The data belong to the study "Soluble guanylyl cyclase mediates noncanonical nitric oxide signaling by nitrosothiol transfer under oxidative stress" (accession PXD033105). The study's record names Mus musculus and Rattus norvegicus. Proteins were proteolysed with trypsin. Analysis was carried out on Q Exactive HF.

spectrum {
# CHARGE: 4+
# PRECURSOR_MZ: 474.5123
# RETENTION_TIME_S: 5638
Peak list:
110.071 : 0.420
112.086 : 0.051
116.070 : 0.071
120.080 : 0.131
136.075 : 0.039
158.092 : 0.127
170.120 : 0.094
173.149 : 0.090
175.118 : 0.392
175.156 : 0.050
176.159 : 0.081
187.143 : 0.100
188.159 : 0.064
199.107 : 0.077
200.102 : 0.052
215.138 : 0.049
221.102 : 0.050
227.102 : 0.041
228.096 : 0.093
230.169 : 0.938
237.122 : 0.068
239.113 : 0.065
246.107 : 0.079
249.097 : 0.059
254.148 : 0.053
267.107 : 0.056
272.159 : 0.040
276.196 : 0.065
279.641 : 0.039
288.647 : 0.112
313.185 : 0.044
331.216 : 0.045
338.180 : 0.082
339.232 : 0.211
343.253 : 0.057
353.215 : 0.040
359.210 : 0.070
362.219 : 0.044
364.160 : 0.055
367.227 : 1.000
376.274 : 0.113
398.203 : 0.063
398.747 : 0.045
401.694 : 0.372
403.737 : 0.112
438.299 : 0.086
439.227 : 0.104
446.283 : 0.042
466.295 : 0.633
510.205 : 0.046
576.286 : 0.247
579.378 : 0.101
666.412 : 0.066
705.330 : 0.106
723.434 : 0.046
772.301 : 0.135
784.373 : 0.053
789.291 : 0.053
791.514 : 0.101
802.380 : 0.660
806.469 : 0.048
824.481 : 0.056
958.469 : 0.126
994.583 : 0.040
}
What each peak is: 175.118 y1 +R | 338.180 y2 +Y | 439.227 y3 +T | 576.286 y4 +H | 288.647 y4++ | 705.330 y5 +E | 802.380 y6 +P | 401.694 y6++ | 958.469 y8 +GV | 367.227 b1 +[TMT6plex]-H | 466.295 b2 +V | 579.378 b3 +L | 666.412 b4 +S | 723.434 b5 +G | 362.219 b5++ | 824.481 b6 +T | 994.583 b8 +LG | 158.092 y1-NH3 | 279.641 y4-H2O++ | 784.373 y6-H2O | 353.215 b5-H2O++ | 806.469 b6-H2O | 403.737 b6-H2O++ | 339.232 a1 | 438.299 a2 | 187.143 int(TL-CO) | 199.107 int(PE-CO) | 215.138 int(TL) | 221.102 int(HT-H2O) | 227.102 int(PE) | 228.096 int(SGT-H2O) | 239.113 int(HT) | 246.107 int(SGT) | 249.097 int(EH-H2O) | 254.148 int(GVP) | 267.107 int(EH) | 272.159 int(GTL) | 364.160 int(PEH) | 110.071 H immonium | 112.086 R-NH3 immonium | 136.075 Y immonium | 230.169 intact tag
Candidate: [TMT6plex]-HVLSGTLGVPEHTYR
Estimated confidence: very high
Chemical formula: C82[13C]4H136N23[15N]O24 | Theoretical neutral mass: 1894.0264 Da | Mass error: -3.3 ppm | Backbone bonds with an ion: 14 of 14 | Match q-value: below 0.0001 | Species: Rattus norvegicus | Precursor neutral mass: 1894.020 Da